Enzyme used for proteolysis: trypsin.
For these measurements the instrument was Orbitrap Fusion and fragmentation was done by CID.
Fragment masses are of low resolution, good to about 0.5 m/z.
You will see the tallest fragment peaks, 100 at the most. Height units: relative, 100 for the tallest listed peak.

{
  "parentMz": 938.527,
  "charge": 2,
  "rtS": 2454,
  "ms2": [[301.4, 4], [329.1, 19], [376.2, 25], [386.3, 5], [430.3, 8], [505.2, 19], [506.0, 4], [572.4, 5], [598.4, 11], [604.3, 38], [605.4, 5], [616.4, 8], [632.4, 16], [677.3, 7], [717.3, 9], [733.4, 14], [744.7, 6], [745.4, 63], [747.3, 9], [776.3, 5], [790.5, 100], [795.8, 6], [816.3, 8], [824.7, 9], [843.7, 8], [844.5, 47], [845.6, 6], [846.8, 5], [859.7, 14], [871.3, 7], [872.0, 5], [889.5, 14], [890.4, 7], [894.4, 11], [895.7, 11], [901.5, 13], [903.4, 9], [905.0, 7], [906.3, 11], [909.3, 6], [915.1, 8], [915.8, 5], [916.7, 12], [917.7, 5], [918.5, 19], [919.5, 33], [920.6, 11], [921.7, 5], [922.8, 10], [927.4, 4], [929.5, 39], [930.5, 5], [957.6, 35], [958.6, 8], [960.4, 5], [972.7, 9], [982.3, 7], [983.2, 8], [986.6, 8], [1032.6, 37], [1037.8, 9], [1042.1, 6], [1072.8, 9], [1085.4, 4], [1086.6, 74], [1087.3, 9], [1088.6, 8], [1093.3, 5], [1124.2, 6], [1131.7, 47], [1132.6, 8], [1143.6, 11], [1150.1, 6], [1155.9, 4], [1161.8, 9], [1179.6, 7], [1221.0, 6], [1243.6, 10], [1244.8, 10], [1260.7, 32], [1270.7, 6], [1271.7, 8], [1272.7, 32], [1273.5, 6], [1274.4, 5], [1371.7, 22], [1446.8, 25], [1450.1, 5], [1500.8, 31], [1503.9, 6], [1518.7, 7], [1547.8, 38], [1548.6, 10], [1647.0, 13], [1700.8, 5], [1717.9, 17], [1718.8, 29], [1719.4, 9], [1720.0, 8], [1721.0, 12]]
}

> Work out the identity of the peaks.
790.5 y5+, 1086.6 b7+, 745.4 b4+, 1131.7 y8+, 844.5 b5+, 929.5 p-H2O++, 604.3 y3+, 1547.8 y11+, 1032.6 y7+, 957.6 b6+, 919.5 y6+, 1272.7 b9+, 1260.7 y9+, 1500.8 b11+, 1446.8 y10+, 376.2 y1+, 1371.7 b10+, 505.2 y2+, 329.1 b1+, 733.4 y4+, 901.5 y6-H2O+, 920.6 y6+ M+1, 598.4 b3-H2O+, 1143.6 b8+, 1243.6 y9-NH3+, 1244.8 y9-NH3+ M+1, 1548.6 y11+ M+1, 717.3 a4+, 616.4 b3+, 430.3 b2+, 958.6 b6+ M+1, 1132.6 y8+ M+1, 845.6 b5+ M+1, 1273.5 b9+ M+1, 605.4 y3+ M+1, 506.0 y2+ M+1

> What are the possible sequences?
[TMT6plex]-VTWEVLEGEVEK[TMT6plex]
Match confidence: very high, 99%

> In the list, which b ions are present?
b1, b2, b3, b4, b5, b6, b7, b8, b9, b10 and b11.

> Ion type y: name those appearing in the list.
y1, y2, y3, y4, y5, y6, y7, y8, y9, y10 and y11.

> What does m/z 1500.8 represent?
m/z 1500.8 is due to b11+, that is, the first 11 residues (VTWEVLEGEVE), charge 1+.

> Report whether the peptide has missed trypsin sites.
None were missed.